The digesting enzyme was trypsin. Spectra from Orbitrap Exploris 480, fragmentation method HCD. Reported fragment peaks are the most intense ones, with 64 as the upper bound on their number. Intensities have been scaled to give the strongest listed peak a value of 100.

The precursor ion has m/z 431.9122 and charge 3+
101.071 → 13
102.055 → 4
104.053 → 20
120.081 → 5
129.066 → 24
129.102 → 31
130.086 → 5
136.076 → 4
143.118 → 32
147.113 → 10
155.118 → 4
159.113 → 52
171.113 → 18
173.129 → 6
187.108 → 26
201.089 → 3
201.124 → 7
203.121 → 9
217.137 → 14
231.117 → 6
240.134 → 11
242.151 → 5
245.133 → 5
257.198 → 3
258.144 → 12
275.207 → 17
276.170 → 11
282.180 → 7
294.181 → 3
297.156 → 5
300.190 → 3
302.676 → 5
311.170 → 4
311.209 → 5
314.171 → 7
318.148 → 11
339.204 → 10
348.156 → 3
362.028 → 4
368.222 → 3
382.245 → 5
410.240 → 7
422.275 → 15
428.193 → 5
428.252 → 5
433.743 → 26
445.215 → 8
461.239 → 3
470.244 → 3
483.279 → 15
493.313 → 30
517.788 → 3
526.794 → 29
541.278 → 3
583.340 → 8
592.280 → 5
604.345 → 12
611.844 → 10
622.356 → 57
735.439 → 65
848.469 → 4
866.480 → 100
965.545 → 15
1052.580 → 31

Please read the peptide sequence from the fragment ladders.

The precursor has m/z 431.9122 and charge 3+, which gives a neutral mass of 1292.715 Da.

y ladder from the C-terminus, baseline water + proton = 19.018:
y1 147.113: +128.095 = K
y2 275.207: +128.094 = K
y3 422.275: +147.068 = F
y4 493.313: +71.038 = A
y5 622.356: +129.043 = E
y6 735.439: +113.083 = L/I
y7 866.480: +131.041 = M
y8 965.545: +99.065 = V
y9 1052.580: +87.035 = S
MH+ minus the last y ion: 241.14 = a gap, perhaps L/I + Q

b ladder (N-terminus first), start = proton (1.007):
b? 129.066: +128.059 = a gap, perhaps Q, or A + G
b? 242.151: +113.085 = L/I
b? 428.252: +186.101 = a gap, perhaps S + V

From these steps alone: (128.059 Da)LSVMLEAFKK. Mass does not tell L from I, so L stands for either.

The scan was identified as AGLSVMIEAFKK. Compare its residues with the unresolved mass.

128.059 Da is AG, whose residues add up to 128.059.
Peptide mass: 1292.716 Da (calculated).

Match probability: 0.99
Annotation: a2 at 101.071; Imm-E at 102.055; Imm-M at 104.053; Imm-F at 120.081; b2 at 129.066; y1-H2O at 129.102; y1-NH3 at 130.086; internal-GL-CO at 143.118; y1 at 147.113; internal-SV-CO at 159.113; internal-GL at 171.113; internal-LS-CO at 173.129; internal-SV at 187.108; internal-EA at 201.089; internal-LS at 201.124; internal-VM-CO at 203.121; internal-MI-CO at 217.137; internal-VM at 231.117; internal-GLS-H2O at 240.134; b3 at 242.151; internal-MI at 245.133; y2-H2O at 257.198; internal-GLS at 258.144; y2 at 275.207; internal-FK at 276.170; internal-LSV-H2O at 282.180; internal-LSV at 300.190; y5-H2O^2+ at 302.676; b4-H2O at 311.170; internal-IEA at 314.171; internal-SVM at 318.148; internal-EAF at 348.156; y6^2+ at 368.222; b5-H2O at 410.240; y3 at 422.275; b5 at 428.252; y7^2+ at 433.743; internal-MIEA at 445.215; internal-IEAF at 461.239; y8^2+ at 483.279; y4 at 493.313; y9-H2O^2+ at 517.788; y9^2+ at 526.794; b6-H2O at 541.278; y10^2+ at 583.340; y5-H2O at 604.345; y11^2+ at 611.844; y5 at 622.356; y6 at 735.439; y7-H2O at 848.469; y7 at 866.480; y8 at 965.545; y9 at 1052.580